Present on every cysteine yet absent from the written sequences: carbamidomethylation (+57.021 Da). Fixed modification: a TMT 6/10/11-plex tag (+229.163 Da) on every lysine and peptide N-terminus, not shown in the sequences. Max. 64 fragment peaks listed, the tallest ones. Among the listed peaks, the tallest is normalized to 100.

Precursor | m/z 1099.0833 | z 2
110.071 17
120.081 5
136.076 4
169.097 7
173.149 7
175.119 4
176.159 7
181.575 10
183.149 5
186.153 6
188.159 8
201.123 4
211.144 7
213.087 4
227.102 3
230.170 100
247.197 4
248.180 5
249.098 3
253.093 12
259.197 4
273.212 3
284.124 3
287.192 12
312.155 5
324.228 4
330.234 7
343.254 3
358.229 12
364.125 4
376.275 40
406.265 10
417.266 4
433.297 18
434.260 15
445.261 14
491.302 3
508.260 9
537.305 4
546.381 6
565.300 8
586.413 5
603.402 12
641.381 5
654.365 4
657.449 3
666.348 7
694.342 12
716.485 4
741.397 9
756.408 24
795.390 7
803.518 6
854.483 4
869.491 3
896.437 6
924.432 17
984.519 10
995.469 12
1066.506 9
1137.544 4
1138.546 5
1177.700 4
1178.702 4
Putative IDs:
#1 GFMETEAAAQESLGLGK: 99%
Monoisotopic mass: 2196.1502 Da
Backbone bonds with an ion: 15 of 16
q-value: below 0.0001
From protein: Liprin-alpha-2 (Ppfia2, Q8BSS9)
Protein's organism: Mus musculus
Observed mass: 2196.152 Da
Order not shown by the fragments: Q10-E11
Matched peaks:
230.170: tag ion
376.275: y1
433.297: y2
924.432: b6
434.260: b2
995.469: b7
603.402: y4
287.192: b1
694.342: b4
406.265: a2
1066.506: b8
565.300: b3
795.390: b5
666.348: a4
546.381: y3
803.518: y6
896.437: a6
1138.546: b9 13C
120.081: imm. F
1137.544: b9
537.305: a3
259.197: a1
716.485: y5
Likely interfering peptide: QSPVDIDTATAQHDPALQPLLISYDK (3+, m/z 1098.93): b2 445.261, y2 491.302, b4 641.381, y3 654.365, y4 741.397, b5 756.408, y5 854.483, b6 869.491, b7 984.519, y8 1177.700

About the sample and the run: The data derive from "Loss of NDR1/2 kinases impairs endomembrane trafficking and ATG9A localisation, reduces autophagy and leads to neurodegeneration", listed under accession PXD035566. Material from Mus musculus was analysed. Hippocampus lysis, trypsin digestion, TMT 10-plex labelling, pooling, C18 cleanup, sequential TiO2/Fe-NTA phosphoenrichment (flow-through for total proteome), high-pH reversed-phase fractionation; DDA on Orbitrap Eclipse with HCD MS2 or SPS MS3. Conditions of this sample: strain: C57BL/6J background; material: hippocampus; time: postnatal day 20; extract: total proteome (phospho-enrichment flow-through), high-pH reversed-phase fraction; tmt mix: 5 control and 5 Ndr1/2 double knockout hippocampi; fraction: high-pH fraction 4. Proteins were digested with trypsin. Instrument: Orbitrap Eclipse (fragmentation by HCD).